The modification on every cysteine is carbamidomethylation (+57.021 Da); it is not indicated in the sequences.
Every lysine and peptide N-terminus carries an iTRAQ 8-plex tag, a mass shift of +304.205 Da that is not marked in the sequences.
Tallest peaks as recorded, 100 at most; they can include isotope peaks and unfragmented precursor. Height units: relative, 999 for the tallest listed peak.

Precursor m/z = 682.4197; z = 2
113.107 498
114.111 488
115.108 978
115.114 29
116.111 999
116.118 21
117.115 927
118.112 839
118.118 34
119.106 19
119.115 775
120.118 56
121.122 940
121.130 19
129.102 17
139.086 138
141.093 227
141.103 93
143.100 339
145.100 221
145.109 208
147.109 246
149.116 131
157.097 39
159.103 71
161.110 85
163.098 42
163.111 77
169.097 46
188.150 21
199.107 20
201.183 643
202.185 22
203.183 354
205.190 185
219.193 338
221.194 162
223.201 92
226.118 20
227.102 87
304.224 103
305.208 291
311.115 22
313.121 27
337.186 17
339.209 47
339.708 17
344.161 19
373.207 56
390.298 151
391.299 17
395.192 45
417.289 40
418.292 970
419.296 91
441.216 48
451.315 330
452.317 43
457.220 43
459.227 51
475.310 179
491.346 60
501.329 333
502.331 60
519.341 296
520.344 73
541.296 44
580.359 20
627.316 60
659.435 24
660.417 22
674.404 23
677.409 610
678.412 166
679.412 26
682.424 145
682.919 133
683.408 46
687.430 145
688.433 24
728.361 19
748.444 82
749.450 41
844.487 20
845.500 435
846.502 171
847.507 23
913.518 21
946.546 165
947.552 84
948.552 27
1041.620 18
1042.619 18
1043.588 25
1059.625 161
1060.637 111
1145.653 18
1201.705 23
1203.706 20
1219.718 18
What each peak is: 116.111 (reporter ion), 115.108 (reporter ion), 418.292 (b1), 121.122 (reporter ion), 117.115 (reporter ion), 118.112 (reporter ion), 119.115 (reporter ion), 677.409 (y3), 113.107 (reporter ion), 114.111 (reporter ion), 845.500 (y5), 501.329 (b2-H2O), 451.315 (y1), 519.341 (b2), 305.208 (whole tag), 846.502 (y5 13C), 678.412 (y3 13C), 946.546 (y6), 390.298 (a1), 682.424 (p++), 687.430 (b4), 682.919 (p++ 13C), 419.296 (b1 13C), 947.552 (y6 13C), 748.444 (y4), 520.344 (b2 13C), 491.346 (a2), 502.331 (b2-H2O 13C), 120.118 (reporter ion), 395.192 (int PAPE), 452.317 (y1 13C), 749.450 (y4 13C), 118.118 (reporter ion), 115.114 (reporter ion), 948.552 (y6 13C2), 679.412 (y3 13C2), 659.435 (a4), 688.433 (b4 13C), 847.507 (y5 13C2), 913.518 (b6), 116.118 (reporter ion), 580.359 (y2), 119.106 (reporter ion), 391.299 (a1 13C)
Peptide call: LTPAPEK
Estimated confidence: 99%
Formula: C48[13C]14H106N14[15N]2O17
Backbone bonds with an ion: 6 of 6
Residues the ladder does not order: none

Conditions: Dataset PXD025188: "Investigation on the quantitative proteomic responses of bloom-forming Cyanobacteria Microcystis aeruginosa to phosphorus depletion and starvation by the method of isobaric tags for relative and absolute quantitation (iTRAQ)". Organism: Microcystis aeruginosa. Digestion: trypsin. Instrument: Q Exactive HF (fragmentation by HCD).